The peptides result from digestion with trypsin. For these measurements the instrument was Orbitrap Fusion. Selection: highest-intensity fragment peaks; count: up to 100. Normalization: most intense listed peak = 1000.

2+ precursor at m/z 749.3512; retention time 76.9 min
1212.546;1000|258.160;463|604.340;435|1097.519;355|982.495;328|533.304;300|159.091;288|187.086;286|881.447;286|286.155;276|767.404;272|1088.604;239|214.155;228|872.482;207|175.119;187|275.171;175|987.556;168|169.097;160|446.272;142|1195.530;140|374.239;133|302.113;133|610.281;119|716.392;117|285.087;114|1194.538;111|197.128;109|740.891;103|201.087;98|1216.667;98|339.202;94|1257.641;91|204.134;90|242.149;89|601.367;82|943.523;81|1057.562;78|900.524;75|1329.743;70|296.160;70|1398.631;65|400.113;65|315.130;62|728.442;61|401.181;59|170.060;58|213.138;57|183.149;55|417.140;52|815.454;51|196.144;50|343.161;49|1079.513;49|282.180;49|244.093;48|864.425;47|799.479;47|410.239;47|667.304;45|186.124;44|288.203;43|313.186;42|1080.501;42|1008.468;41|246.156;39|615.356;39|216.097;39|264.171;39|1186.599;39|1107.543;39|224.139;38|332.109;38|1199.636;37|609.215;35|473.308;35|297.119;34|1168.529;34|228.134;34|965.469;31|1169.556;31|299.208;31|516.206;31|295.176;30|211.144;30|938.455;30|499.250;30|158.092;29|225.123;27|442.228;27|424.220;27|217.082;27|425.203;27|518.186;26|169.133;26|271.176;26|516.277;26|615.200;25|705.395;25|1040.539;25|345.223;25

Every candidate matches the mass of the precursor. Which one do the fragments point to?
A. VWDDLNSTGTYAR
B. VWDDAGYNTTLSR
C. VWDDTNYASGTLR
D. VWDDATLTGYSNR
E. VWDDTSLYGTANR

C fits best. Matches among the b and y ions: 9 for A, 8 for B, 14 for C, 8 for D and 9 for E.

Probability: 0.99
Fragment assignments:
y11: 1212.546
a2: 258.160
y6: 604.340
y10: 1097.519
y9: 982.495
y5: 533.304
imm. W: 159.091
y8: 881.447
b2: 286.155
y7: 767.404
y1: 175.119
y4: 446.272
y11-NH3: 1195.530
internal WD: 302.113
y11-H2O: 1194.538
y12: 1398.631
b3: 401.181
internal WDD: 417.140
y10-H2O: 1079.513
y8-NH3: 864.425
y2: 288.203
y10-NH3: 1080.501
internal TN: 216.097
internal DDT: 332.109
y9-NH3: 965.469
b4: 516.206
y1-NH3: 158.092
internal DT: 217.082
internal WDDT: 518.186
y2-NH3: 271.176
y5-NH3: 516.277
Likely also present: QIAENAGVDGAVVAGK (2+), giving y2 204.134, b2 242.149, y3 275.171, b3 313.186, y4 374.239, b4 442.228, y5 473.308, y7 601.367, y8 716.392, y10 872.482, y11 943.523, y12 1057.562, y13 1186.599, y14 1257.641